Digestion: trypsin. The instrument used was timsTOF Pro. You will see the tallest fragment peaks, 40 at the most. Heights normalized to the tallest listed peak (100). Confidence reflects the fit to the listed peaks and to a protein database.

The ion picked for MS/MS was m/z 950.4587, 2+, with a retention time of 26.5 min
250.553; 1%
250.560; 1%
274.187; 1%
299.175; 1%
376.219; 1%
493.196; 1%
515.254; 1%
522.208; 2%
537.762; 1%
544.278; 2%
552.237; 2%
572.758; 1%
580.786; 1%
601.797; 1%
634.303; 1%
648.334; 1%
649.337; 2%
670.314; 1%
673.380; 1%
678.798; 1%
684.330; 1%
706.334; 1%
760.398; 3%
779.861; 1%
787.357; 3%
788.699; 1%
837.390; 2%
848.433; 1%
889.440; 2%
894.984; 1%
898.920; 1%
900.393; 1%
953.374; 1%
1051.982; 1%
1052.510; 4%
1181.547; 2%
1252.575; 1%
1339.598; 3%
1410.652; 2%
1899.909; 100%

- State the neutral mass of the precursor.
  Neutral mass: 1898.903 Da; formula: (m/z − 1.00728) × 2.

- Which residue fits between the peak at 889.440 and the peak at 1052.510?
  The spacing comes out at 163.070. That corresponds to tyrosine (Y), residue mass 163.063.

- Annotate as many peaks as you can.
  274.187 (y(2) +VR); 760.398 (y(6)); 889.440 (y(7) +E); 1052.510 (y(8) +Y); 1181.547 (y(9) +E); 1252.575 (y(10) +A); 1339.598 (y(11) +S); 670.314 (y(11)++); 1410.652 (y(12) +A); 787.357 (y(13)++ +Y); 648.334 (b(6)); 544.278 (b(5)-NH3); 1899.909 (p)

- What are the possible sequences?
  LNVYASAEYEKNDEVR
Confidence in the match: near certain, 99%
Other possibilities: -